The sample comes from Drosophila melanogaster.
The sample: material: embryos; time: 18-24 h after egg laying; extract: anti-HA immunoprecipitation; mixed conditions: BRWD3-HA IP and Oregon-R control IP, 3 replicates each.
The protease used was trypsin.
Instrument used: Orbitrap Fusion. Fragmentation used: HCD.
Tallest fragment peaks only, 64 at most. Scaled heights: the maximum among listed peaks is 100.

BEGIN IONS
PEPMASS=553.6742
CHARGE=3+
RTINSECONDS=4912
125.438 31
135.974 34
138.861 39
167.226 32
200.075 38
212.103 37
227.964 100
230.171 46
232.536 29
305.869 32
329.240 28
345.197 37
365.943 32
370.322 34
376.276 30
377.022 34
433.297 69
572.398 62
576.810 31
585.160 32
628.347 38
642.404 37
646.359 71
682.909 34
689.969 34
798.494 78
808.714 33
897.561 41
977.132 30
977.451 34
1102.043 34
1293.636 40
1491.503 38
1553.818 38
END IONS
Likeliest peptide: [TMT6plex]-VAEIVGVVETGK[TMT6plex]
Confidence in the match: 0.99
Other possibilities: n/a
PTMs: a TMT 6/10/11-plex tag on the N-terminus and a TMT 6/10/11-plex tag on K12; Molecular formula: C69[13C]8H133N15[15N]2O22; Monoisotopic mass: 1658.0020 Da; Error: -0.8 ppm; Explained intensity: 29%; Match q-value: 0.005
Annotation:
798.494	b6
646.359	y4-NH3
433.297	y2
230.171	whole tag
897.561	b7
642.404	b4
376.276	y1
329.240	b1